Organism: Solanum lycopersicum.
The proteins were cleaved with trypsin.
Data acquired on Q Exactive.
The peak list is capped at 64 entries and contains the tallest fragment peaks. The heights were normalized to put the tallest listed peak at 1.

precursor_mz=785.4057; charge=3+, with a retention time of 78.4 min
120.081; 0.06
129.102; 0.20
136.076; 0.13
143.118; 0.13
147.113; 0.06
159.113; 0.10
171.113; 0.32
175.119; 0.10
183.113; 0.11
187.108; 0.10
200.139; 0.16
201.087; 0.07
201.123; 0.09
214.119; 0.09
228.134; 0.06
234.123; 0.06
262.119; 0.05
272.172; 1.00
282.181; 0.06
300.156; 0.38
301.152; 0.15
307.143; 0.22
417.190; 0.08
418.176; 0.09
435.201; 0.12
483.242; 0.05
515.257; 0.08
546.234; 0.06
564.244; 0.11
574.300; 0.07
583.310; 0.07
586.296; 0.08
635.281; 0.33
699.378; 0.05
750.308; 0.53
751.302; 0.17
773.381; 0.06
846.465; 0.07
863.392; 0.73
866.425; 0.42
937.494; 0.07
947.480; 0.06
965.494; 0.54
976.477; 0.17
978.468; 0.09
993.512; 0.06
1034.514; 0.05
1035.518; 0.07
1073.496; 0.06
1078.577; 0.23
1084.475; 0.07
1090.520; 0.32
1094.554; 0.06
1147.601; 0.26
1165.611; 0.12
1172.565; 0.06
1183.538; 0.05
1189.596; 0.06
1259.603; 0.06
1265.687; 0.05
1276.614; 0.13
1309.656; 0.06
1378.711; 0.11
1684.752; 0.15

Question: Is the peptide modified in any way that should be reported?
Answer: Yes, this peptide has carbamidomethylation on C20.

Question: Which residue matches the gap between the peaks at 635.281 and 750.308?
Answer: Taking the difference yields 115.027, in agreement with aspartate (D), residue mass 115.027.

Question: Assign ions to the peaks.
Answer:
147.113: y(1) +K
307.143: y(2) +C[Carbamidomethyl]
435.201: y(3) +Q
564.244: y(4) +E
635.281: y(5) +A
750.308: y(6) +D
863.392: y(7) +L
976.477: y(8) +I
1090.520: y(9) +N
1189.596: y(10) +V
1276.614: y(11) +S
866.425: b(8)
965.494: b(9) +V
1078.577: b(10) +I
1165.611: b(11) +S
583.310: b(11)++
1378.711: b(13) +VN
129.102: y(1)-H2O
417.190: y(3)-H2O
418.176: y(3)-NH3
546.234: y(4)-H2O
1073.496: y(9)-NH3
1172.565: y(10)-NH3
586.296: y(10)-H2O++
1259.603: y(11)-NH3
947.480: b(9)-H2O
1147.601: b(11)-H2O
574.300: b(11)-H2O++
937.494: a(9)
159.113: int(SV-CO)
183.113: int(IS-H2O)
187.108: int(SV)
200.139: int(NI-CO)
201.087: int(AE)
201.123: int(IS)
214.119: int(VN)
228.134: int(NI)
300.156: int(LDA)
301.152: int(SVN)
136.076: imm Y

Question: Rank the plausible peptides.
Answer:
1. KIASTYSDVISVNILDAEQC[Carbamidomethyl]K (prob. 98%)
Likely co-fragmented peptide: NFSQTFFLAPQDR [z=2] - y(1) 175.119, b(2) 262.119, y(4) 515.257, y(6) 699.378, y(8) 993.512, y(11) 1309.656